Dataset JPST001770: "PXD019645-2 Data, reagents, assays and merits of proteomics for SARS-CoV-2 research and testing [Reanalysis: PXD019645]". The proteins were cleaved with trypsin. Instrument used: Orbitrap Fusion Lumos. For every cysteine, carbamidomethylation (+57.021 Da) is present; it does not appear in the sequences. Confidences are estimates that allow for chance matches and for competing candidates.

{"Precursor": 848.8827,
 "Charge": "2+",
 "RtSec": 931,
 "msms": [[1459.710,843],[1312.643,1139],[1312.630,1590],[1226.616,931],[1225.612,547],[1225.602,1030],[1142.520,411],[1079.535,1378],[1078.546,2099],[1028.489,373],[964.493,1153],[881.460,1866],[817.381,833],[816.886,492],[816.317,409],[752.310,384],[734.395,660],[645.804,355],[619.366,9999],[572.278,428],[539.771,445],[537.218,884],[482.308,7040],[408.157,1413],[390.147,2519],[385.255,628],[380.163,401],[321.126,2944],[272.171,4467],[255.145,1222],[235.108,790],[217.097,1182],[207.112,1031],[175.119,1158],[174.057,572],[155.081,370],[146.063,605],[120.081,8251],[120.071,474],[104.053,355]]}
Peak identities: [(175.12, "y1"), (272.17, "y2"), (385.26, "y3"), (482.31, "y4"), (619.37, "y5"), (734.40, "y6"), (881.46, "y7"), (1028.49, "y8"), (174.06, "b1"), (321.13, "b2"), (408.16, "b3"), (255.15, "y2-NH3"), (964.49, "y8-CH4SO"), (1078.55, "y9-CH4SO"), (1225.61, "y10-CH4SO"), (1312.64, "y11-CH4SO"), (1459.71, "y12-CH4SO"), (390.15, "b3-H2O"), (537.22, "b4-H2O"), (752.31, "b6-CH4SO"), (146.06, "a1"), (380.16, "a3"), (816.89, "prec-CH4SO²⁺"), (207.11, "internal FS-CO"), (217.10, "internal FS-H2O"), (235.11, "internal FS"), (104.05, "Imm-M"), (120.08, "Imm-F"), (817.38, "prec-CH4SO²⁺ isotope")]
Best match: [Acetyl]-MFSFNM[Oxidation]FDHPIPR 99%
Elemental formula: C78H109N19O20S2; Calculated monoisotopic mass: 1695.7538 Da; Precursor mass error: -1.7 ppm; Explained intensity: 88%; Cleavages seen: 11 of 12; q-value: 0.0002; Neutral mass: 1695.751 Da; Order not shown by the fragments: F4-N5